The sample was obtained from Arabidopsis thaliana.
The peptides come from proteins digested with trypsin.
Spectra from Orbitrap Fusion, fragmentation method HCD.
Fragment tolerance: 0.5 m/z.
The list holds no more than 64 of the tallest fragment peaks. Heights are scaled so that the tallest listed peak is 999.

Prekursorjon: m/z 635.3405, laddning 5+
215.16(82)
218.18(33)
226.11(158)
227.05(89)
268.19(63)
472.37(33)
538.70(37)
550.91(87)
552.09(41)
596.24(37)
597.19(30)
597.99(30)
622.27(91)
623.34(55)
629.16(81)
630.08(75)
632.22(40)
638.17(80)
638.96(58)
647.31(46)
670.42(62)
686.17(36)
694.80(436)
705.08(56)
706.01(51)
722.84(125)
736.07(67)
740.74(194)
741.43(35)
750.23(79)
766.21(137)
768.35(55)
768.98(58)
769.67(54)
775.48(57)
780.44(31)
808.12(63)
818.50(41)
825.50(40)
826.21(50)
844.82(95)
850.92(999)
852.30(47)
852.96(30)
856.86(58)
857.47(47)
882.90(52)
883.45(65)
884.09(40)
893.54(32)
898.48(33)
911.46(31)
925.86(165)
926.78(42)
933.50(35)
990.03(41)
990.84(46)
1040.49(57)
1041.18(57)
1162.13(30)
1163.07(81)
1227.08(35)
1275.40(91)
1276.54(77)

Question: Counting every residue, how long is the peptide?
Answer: Length: 29 residues.

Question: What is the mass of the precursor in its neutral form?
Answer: 3171.666 Da, from (m/z − 1.00728) × 5.

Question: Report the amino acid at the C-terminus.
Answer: Lysine, symbol K.

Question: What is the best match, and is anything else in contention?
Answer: LTAIPKPEGSVTDVDLKDVNRDSVEYLAK [0.99]

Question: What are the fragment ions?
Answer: {"b2": 215.16, "y14^3+": 550.91, "y6": 722.84, "b8 or y23^3+": 850.92, "y25^3+": 925.86, "y23^2+": 1275.40}

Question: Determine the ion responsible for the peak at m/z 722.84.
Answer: The identity of the m/z 722.84 peak is y6: the last 6 residues (VEYLAK), charge 1+.

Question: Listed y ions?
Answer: y6, y14, y23 and y25.